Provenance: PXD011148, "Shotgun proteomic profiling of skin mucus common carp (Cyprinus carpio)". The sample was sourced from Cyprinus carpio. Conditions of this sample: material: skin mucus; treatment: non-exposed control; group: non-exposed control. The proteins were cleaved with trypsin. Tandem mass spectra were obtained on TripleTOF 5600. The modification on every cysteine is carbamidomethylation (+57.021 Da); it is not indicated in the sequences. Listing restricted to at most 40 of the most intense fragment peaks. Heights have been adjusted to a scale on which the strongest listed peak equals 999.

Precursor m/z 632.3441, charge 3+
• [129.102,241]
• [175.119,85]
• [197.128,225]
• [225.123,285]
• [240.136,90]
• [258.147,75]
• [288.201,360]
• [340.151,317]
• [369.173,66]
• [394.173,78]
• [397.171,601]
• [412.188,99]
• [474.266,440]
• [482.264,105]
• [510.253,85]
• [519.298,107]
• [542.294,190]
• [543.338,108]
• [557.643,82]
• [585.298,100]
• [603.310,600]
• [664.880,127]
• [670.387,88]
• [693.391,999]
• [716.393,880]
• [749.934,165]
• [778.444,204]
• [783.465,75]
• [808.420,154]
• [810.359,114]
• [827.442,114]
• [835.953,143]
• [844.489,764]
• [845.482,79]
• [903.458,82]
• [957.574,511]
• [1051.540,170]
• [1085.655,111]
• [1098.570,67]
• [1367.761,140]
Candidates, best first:
1. (-17.03)-QLDGLGNEKIKLEGELR (confident, 99%)
Elemental formula: C82H139N23O28; Theoretical neutral mass: 1894.0160 Da; Mass error: -2.9 ppm; Backbone bonds with an ion: 13 of 16; Residues whose order the peaks leave open: Q1-L2, N7-E8, G14-E15
Fragment ions: 175.119 is y1, 197.128 is a2, 225.123 is b2, 288.201 is y2, 340.151 is b3, 397.171 is b4, 474.266 is y4, 510.253 is b5, 519.298 is y14³⁺, 543.338 is y9²⁺, 557.643 is y15³⁺, 585.298 is y5-H2O, 603.310 is y5, 664.880 is y11²⁺, 693.391 is y12²⁺, 716.393 is y6, 749.934 is y13²⁺, 778.444 is y14²⁺, 810.359 is b8, 827.442 is y15-NH3²⁺, 835.953 is y15²⁺, 844.489 is y7, 957.574 is y8, 1051.540 is b10, 1367.761 is y12-H2O